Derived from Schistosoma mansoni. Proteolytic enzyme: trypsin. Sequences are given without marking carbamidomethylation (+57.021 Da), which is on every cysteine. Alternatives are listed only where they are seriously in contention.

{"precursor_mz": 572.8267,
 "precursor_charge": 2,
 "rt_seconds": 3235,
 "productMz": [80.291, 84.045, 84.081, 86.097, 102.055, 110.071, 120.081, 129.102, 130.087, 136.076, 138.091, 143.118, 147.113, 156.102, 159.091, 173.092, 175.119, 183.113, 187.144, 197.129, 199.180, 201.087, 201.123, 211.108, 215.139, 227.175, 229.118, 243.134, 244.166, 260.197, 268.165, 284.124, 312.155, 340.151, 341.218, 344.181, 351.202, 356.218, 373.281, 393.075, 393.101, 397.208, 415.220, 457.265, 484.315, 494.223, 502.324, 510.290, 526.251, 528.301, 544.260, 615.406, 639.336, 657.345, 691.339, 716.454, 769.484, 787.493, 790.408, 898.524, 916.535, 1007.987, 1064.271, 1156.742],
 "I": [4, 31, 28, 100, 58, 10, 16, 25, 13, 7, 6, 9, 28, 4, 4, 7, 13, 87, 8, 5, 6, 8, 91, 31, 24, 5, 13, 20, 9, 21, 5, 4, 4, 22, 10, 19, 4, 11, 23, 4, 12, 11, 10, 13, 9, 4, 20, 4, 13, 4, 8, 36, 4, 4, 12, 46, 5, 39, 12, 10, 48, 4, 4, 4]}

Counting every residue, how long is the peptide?
Peptide length = 10 residues.

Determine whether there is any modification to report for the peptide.
No, nothing to report.

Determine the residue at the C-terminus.
Lysine, i.e. K.

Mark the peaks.
y1 +K 147.113
y2 +L 260.197
y3 +L 373.281
y4 +E 502.324
y5 +L 615.406
y6 +T 716.454
y7 +A 787.493
y8 +E 916.535
b2 +EV 229.118
y1-H2O 129.102
y1-NH3 130.087
y4-H2O 484.315
y7-H2O 769.484
y8-H2O 898.524
b2-H2O 211.108
b3-H2O 340.151
a1 102.055
a2 201.123
int AT 173.092
int TL-CO 187.144
int TL-H2O 197.129
int LL-CO 199.180
int EA 201.087
int TL 215.139
int LL 227.175
int LE 243.134
int TLE 344.181
int LEL 356.218
int EATL 415.220
int TLEL 457.265
E-H2O immonium 84.045
K-NH3 immonium 84.081
L/I immonium 86.097

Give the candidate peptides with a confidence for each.
EVEATLELLK - 99%